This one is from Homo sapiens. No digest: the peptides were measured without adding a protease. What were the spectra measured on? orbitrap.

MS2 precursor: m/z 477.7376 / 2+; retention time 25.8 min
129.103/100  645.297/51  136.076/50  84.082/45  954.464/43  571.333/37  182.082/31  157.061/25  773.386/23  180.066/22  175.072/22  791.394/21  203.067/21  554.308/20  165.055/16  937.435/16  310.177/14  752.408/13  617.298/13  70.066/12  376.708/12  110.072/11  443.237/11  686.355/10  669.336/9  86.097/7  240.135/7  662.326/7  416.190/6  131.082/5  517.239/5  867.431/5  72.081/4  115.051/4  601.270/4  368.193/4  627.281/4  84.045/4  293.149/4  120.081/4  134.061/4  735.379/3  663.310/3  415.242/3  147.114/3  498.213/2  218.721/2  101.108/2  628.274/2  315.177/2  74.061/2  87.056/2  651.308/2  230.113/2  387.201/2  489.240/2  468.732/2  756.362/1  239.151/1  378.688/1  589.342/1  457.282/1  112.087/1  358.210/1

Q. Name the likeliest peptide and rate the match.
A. SDGRTQKY
Probability correct: 0.99

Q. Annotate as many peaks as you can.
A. y1 at 182.082 | y2 at 310.177 | y6 at 752.408 | y6++ at 376.708 | y7 at 867.431 | b2 at 203.067 | b4 at 416.190 | b5 at 517.239 | b6 at 645.297 | b7 at 773.386 | b7++ at 387.201 | y2-NH3 at 293.149 | y6-NH3 at 735.379 | y6-NH3++ at 368.193 | b6-H2O at 627.281 | b6-NH3 at 628.274 | b7-NH3 at 756.362 | b7-NH3++ at 378.688 | a2 at 175.072 | a5 at 489.240 | a6 at 617.298 | prec-H2O++ at 468.732 | prec at 954.464 | internal GRT at 315.177 | internal TQK at 358.210 | internal GRTQ at 443.237 | immonium T at 74.061 | immonium Q-NH3 at 84.045 | immonium K-NH3 at 84.082 | immonium K at 101.108 | immonium R-NH3 at 112.087 | immonium Y at 136.076

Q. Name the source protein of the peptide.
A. BCLAF1 and THRAP3 family member 3 (BCLAF3, A2AJT9), residues 296 to 303.